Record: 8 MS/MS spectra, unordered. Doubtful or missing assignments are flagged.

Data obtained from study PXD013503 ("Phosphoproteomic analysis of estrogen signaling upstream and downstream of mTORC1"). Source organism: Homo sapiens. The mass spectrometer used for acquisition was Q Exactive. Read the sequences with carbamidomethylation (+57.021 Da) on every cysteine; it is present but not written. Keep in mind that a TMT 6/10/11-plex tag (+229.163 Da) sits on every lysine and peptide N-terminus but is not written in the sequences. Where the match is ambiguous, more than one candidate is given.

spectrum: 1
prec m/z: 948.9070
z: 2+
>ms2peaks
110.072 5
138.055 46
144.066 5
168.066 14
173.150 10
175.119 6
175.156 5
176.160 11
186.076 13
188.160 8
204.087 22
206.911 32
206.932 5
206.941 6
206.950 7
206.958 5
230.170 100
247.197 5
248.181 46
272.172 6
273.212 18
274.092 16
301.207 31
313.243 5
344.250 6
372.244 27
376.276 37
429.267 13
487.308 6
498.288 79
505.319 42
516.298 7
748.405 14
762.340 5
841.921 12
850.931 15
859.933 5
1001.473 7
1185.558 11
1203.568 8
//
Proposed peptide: AAGS[Phospho]PS[Phospho]SSDQDEK
Conf.: 0.50
Alternatives: AAGS[Phospho]PSSS[Phospho]DQDEK (0.25); AAGS[Phospho]PSS[Phospho]SDQDEK (0.20)
The doubt is over which residue is modified.
Taxon: Homo sapiens
Identified fragments (top candidate):
230.170 whole tag
273.212 a1
301.207 b1
344.250 a2
372.244 b2
376.276 y1
429.267 b3
487.308 y2-H2O
498.288 b4-H3PO4
505.319 y2
748.405 y4
762.340 b6-H3PO4
1203.568 y9-H3PO4

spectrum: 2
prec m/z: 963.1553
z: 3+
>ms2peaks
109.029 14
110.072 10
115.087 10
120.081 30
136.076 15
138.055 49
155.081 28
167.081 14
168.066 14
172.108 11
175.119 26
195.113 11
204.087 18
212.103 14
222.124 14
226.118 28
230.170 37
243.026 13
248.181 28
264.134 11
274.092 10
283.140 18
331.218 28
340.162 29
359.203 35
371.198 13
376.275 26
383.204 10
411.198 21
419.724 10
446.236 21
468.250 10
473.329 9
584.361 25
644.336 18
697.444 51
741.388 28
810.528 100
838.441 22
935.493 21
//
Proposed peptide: not identified

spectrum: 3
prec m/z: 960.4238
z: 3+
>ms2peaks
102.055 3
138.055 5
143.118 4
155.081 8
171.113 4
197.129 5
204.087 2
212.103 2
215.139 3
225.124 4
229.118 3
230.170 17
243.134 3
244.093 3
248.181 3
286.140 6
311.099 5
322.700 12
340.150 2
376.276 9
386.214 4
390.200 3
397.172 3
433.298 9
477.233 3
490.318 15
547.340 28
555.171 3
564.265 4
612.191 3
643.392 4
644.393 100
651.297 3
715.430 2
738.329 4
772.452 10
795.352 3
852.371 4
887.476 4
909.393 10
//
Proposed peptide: none found

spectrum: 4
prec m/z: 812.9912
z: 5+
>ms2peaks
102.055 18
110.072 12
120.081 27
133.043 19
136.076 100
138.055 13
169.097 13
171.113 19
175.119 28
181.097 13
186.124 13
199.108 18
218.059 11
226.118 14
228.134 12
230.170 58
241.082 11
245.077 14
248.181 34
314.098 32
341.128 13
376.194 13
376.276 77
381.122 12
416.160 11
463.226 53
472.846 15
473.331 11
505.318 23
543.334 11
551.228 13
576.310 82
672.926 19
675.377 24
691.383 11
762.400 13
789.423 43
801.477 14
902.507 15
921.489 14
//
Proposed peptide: no reliable match

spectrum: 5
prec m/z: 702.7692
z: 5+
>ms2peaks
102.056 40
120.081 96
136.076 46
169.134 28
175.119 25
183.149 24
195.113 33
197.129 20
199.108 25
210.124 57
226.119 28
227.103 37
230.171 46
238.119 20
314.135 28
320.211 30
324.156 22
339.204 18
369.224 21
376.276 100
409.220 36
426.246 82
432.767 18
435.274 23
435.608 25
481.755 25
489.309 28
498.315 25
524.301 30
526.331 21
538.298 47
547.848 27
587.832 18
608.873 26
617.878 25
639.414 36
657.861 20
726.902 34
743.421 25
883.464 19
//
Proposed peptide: unknown

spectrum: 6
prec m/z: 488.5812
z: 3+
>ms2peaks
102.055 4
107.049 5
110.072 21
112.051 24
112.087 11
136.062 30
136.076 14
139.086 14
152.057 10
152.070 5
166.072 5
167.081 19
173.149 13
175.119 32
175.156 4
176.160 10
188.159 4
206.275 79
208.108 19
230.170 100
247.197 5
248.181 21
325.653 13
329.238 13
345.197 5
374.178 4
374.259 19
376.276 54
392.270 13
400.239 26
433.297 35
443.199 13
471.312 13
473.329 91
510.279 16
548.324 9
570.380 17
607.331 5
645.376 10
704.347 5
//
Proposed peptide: unassigned

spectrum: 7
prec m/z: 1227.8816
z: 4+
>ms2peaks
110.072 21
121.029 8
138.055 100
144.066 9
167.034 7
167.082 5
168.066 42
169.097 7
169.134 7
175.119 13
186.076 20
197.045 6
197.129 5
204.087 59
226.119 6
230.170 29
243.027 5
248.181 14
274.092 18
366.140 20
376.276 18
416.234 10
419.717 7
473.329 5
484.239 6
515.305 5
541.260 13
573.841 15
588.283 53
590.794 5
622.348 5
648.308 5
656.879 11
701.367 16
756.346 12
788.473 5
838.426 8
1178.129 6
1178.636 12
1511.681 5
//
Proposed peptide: no confident match

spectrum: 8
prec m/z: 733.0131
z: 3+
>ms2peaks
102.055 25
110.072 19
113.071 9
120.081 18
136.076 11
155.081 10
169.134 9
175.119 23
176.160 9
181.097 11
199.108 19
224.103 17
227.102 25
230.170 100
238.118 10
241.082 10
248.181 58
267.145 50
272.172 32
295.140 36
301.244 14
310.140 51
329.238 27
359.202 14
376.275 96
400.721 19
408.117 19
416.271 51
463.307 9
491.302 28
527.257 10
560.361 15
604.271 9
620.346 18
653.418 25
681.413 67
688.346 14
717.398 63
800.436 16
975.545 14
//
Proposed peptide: not identified